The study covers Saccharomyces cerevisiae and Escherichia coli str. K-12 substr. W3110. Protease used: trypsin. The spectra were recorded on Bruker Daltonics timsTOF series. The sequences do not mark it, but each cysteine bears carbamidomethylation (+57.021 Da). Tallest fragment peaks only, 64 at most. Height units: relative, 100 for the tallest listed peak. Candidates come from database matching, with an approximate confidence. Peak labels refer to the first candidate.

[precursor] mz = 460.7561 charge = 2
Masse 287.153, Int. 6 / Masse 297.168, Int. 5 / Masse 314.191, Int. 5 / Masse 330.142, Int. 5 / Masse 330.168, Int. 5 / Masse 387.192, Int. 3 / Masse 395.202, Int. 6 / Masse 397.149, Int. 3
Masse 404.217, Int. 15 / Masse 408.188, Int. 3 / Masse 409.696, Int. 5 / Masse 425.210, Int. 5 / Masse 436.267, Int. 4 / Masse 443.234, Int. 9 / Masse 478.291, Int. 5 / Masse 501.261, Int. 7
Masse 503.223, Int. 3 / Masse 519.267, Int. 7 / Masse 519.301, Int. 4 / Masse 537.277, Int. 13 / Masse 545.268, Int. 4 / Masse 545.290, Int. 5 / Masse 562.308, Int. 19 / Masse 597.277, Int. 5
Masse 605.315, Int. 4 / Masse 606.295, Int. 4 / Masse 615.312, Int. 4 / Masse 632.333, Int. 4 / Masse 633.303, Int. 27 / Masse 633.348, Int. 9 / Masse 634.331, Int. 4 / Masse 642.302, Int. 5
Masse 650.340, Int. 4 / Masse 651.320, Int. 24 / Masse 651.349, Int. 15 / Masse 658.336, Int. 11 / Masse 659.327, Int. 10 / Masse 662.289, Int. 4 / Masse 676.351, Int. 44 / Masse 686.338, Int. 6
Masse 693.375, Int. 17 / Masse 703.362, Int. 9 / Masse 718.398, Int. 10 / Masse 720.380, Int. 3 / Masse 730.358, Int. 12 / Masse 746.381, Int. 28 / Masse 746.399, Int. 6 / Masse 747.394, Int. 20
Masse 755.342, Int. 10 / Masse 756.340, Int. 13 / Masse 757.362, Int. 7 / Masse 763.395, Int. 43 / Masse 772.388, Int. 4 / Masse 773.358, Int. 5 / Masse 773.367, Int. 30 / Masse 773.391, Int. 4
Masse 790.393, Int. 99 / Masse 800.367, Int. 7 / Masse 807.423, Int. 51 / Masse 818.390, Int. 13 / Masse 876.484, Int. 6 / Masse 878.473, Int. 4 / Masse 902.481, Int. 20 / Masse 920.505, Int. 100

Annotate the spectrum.
y2-17 (314.191); int. NNT (330.142); y6(2+) (404.217); y3 (478.291); int. NTFR (519.267); y4-17 (562.308); y5-17 (676.351); b6 (746.399); y6-17 (790.393); y6 (807.423); prec (920.505)

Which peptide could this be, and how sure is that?
1) INNTFRR	strong

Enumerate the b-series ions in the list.
b6.